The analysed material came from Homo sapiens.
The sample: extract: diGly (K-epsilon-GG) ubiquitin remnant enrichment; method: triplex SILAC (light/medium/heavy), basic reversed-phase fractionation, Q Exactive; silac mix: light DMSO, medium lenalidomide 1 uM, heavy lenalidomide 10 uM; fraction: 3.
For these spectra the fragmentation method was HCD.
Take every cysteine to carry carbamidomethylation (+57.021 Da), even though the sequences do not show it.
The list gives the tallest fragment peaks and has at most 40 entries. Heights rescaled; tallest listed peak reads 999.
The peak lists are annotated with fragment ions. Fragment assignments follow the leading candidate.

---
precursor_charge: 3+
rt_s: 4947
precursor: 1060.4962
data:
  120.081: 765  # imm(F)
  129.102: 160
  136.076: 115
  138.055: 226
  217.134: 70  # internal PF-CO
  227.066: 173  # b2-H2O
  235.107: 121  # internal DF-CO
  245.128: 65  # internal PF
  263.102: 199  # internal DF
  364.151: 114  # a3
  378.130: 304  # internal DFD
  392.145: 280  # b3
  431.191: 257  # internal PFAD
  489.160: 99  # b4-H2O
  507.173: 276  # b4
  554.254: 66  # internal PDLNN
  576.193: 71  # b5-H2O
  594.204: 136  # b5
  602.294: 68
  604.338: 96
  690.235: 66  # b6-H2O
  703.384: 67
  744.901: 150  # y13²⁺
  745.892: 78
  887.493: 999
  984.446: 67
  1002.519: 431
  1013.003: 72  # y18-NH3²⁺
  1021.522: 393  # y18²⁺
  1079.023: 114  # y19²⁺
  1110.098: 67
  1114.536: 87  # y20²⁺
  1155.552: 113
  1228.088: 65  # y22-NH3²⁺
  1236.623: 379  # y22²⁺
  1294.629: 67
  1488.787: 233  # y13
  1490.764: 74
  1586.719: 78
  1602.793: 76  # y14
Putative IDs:
* (+42.01)-SDFDSNPFADPDLNNPFKDPSVTQVTRN | 0.90
Elemental formula: C138H203N37O50; Monoisotopic mass: 3178.4480 Da; Precursor error: +5.9 ppm; Protein's organism: Homo sapiens; Order not fixed by the main ion series: S1-F3, P7-F8, P11-N14, P16-N28